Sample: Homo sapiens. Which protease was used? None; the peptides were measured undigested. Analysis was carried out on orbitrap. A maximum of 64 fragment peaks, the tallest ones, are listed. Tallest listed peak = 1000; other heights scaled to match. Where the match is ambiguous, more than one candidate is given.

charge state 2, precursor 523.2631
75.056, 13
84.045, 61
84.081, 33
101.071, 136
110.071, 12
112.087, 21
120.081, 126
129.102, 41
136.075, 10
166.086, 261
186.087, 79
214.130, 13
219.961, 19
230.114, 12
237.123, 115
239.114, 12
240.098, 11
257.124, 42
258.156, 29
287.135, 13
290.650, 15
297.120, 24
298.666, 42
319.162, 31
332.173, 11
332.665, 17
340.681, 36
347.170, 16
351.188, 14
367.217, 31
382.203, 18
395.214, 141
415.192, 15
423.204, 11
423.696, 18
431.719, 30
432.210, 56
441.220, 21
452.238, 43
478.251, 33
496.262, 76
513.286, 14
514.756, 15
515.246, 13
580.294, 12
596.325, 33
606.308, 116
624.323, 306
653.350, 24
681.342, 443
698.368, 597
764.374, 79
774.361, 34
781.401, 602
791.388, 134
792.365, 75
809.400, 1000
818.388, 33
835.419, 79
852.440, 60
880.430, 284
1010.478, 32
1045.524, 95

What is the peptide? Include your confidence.
RTHTQGQAF (99%)

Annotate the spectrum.
| m/z | ion |
|---|---|
| 84.05 | immonium Q-NH3 |
| 101.07 | immonium Q |
| 110.07 | immonium H |
| 112.09 | immonium R-NH3 |
| 120.08 | immonium F |
| 166.09 | y1+ |
| 186.09 | int QG |
| 230.11 | int TQ |
| 237.12 | y2+ |
| 239.11 | int TH |
| 257.12 | int GQA |
| 258.16 | b2+ |
| 287.14 | int TQG |
| 332.17 | b6-H2O++ |
| 332.67 | b6-NH3++ |
| 347.17 | y3-H2O+ |
| 367.22 | a3+ |
| 395.21 | b3+ |
| 415.19 | int TQGQ |
| 431.72 | b8-H2O++ |
| 432.21 | b8-NH3++ |
| 478.25 | b4-H2O+ |
| 496.26 | b4+ |
| 596.33 | a5+ |
| 606.31 | b5-H2O+ |
| 624.32 | b5+ |
| 653.35 | a6+ |
| 681.34 | b6+ |
| 781.40 | a7+ |
| 791.39 | b7-H2O+ |
| 809.40 | b7+ |
| 852.44 | a8+ |
| 880.43 | b8+ |

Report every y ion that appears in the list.
y1 and y2.